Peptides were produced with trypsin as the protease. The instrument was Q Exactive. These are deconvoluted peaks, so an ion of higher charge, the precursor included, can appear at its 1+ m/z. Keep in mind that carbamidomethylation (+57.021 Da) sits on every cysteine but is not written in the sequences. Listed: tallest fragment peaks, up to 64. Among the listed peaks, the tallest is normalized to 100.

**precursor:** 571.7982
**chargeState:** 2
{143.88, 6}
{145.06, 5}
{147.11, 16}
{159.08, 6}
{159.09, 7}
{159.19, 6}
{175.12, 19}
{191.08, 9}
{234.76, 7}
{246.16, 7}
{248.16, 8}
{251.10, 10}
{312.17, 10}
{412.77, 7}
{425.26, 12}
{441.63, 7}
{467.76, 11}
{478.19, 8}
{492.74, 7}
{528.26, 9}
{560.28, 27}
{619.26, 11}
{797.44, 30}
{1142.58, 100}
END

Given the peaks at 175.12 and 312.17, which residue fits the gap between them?
Observed 137.05, residue mass 137.06, matched to histidine (H).

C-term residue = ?
Arginine [R].

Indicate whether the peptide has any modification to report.
Yes, specifically cyclisation to pyroglutamate on the N-terminus.

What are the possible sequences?
- [Gln->pyro-Glu]-QPHCLVIHR (prob. 99%)

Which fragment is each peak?
1142.58 p, 797.44 y6, 175.12 y1, 425.26 y3, 467.76 y7^2+, 619.26 b5, 312.17 y2, 191.08 b2-18

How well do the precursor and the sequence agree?
The calculated m/z is 571.7980, so the error is +0.3 ppm.

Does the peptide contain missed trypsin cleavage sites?
No missed cleavages.

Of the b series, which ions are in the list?
b5.

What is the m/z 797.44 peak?
The peak at m/z 797.44 is the ion y6, which here means the last 6 residues (CLVIHR), charge 1+.